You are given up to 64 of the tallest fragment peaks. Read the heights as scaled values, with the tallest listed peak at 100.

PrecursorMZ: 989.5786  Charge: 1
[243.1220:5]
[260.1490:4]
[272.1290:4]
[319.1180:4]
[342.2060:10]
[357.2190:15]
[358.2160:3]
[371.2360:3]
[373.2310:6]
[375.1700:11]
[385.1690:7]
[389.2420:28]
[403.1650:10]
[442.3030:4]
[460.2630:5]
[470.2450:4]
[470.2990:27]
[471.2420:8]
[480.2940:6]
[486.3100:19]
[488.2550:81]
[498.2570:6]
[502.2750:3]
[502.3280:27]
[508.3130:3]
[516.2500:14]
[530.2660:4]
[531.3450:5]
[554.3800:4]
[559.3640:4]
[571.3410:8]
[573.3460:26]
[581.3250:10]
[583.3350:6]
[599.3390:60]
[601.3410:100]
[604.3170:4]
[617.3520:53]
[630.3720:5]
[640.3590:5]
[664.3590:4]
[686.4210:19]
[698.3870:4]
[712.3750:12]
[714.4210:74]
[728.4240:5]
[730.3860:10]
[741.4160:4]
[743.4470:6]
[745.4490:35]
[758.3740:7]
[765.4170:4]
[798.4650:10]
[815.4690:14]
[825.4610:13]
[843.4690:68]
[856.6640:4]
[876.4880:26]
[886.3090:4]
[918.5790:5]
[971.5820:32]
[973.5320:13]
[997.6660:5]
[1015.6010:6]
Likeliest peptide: IMKDILEK (confidence 0.99)
Elemental formula: C44H80N10O13S
Theoretical neutral mass: 988.5627 Da
Precursor error: +8.7 ppm
Explained intensity: 73%
Cleavages seen: 7 of 7
Order not shown by the fragments: none
What each peak is: {"int. MK": 260.15, "int. DIL": 342.21, "int. KDI": 357.22, "int. KDI 13C": 358.22, "y3-H2O": 371.24, "b3": 373.23, "int. MKD": 375.17, "y3": 389.24, "a4": 460.26, "b4-H2O": 470.25, "int. KDIL": 470.30, "int. DILE": 471.24, "b4": 488.26, "y4": 502.33, "a5": 573.35, "b5-H2O": 583.34, "y5-H2O": 599.34, "b5": 601.34, "y5": 617.35, "a6": 686.42, "b6": 714.42, "y6-NH3": 728.42, "y6": 745.45, "a7": 815.47, "b7-H2O": 825.46, "b7": 843.47, "y7": 876.49}

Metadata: Source organism: Homo sapiens. Recorded for this sample: material: pancreatic islets; clinical group: non-diabetic donor; treatment: none (untreated); extract: HLA class I-bound peptides (W6/32 immunoprecipitation). Digestion: none; peptides measured without protease treatment. Spectra from timsTOF SCP.